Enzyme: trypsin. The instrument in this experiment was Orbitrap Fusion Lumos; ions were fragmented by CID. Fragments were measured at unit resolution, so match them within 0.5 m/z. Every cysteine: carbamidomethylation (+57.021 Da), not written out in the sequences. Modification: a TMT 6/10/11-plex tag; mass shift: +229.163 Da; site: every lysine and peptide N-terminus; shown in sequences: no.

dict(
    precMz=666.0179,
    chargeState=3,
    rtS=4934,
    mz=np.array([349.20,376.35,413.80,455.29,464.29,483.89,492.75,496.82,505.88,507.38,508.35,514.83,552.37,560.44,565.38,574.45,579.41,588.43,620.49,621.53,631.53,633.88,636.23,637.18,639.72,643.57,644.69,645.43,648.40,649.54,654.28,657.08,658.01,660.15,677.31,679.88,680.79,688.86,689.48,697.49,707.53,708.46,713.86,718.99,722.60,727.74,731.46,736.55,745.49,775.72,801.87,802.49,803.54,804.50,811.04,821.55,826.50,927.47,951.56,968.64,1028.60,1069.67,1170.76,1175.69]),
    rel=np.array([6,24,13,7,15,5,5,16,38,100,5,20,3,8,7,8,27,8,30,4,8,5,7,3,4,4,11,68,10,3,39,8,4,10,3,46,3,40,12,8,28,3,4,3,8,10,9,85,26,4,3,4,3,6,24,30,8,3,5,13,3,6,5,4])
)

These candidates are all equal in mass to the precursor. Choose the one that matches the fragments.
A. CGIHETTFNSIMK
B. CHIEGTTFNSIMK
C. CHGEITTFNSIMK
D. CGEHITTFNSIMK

CGIHETTFNSIMK, candidate A.

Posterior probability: 99%
Assignments:
376.35  y1
413.80  b5 2+
464.29  b6 2+
505.88  b7-H2O 2+
507.38  y2
508.35  y2 isotope
514.83  b7 2+
560.44  b3
579.41  b8-H2O 2+
588.43  b8 2+
620.49  y3
621.53  y3 isotope
645.43  b9 2+
660.15  prec-H2O 3+
679.88  b10-H2O 2+
688.86  b10 2+
697.49  b4
707.53  y4
708.46  y4 isotope
718.99  y10 2+
736.55  b11-H2O 2+
745.49  b11 2+
775.72  y11 2+
811.04  b12 2+
821.55  y5
826.50  b5
927.47  b6
951.56  y6-NH3
968.64  y6
1028.60  b7
1069.67  y7
1170.76  y8
1175.69  b8